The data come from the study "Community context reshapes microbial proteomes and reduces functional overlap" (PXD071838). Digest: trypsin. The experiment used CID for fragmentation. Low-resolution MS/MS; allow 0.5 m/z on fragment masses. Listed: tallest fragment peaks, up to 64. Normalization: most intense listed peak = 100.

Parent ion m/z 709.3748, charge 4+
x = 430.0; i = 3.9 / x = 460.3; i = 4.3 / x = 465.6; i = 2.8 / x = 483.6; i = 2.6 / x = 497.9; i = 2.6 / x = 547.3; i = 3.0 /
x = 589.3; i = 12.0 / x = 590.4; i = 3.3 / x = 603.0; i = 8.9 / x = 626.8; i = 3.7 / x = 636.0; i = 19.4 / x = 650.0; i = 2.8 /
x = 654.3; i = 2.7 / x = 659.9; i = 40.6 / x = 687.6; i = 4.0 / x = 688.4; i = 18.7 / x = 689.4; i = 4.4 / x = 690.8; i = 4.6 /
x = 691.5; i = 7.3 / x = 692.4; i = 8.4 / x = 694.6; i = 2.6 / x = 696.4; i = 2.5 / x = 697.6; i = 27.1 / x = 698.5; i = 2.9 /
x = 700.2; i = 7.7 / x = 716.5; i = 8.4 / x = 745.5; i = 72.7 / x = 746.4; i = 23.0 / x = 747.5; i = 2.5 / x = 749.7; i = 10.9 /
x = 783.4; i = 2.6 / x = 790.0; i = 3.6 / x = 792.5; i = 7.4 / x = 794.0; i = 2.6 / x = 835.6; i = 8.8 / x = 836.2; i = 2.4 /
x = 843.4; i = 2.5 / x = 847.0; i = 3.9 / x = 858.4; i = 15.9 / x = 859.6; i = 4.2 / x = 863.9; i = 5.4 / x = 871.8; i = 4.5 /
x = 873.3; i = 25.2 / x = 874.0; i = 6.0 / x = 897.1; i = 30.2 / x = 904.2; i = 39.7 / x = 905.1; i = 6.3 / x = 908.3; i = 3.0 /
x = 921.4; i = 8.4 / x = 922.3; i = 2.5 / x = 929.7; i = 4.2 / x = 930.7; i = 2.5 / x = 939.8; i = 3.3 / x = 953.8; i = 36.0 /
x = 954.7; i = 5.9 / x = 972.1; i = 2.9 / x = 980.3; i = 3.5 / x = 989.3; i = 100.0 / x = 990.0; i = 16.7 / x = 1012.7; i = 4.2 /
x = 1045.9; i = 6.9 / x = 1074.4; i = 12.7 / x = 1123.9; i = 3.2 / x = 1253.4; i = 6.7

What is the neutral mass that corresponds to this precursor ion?
The expression (m/z − 1.00728) × 4 evaluates to 2833.470 Da.

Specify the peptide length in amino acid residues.
27 residues long.

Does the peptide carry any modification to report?
Nope.

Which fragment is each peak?
y4	460.3
y5	589.3
y6	688.4
y7	745.5
y8	858.4
y9	929.7
y17++	921.4
b15++	790.0
b17++	904.2
b18++	953.8
b18+++	636.0
b19++	989.3
b20+++	697.6
b21++	1074.4
b21+++	716.5
b22+++	749.7
b24+++	835.6
b25+++	873.3
b26+++	897.1
b17+++ or b12-H2O++	603.0
y5 13C	590.4
y6 13C	689.4
y7 13C	746.4
y8 13C	859.6
y9 13C	930.7

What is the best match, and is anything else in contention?
AHNGEIGDSIVELDKLDVALGVEELAK, probability 99%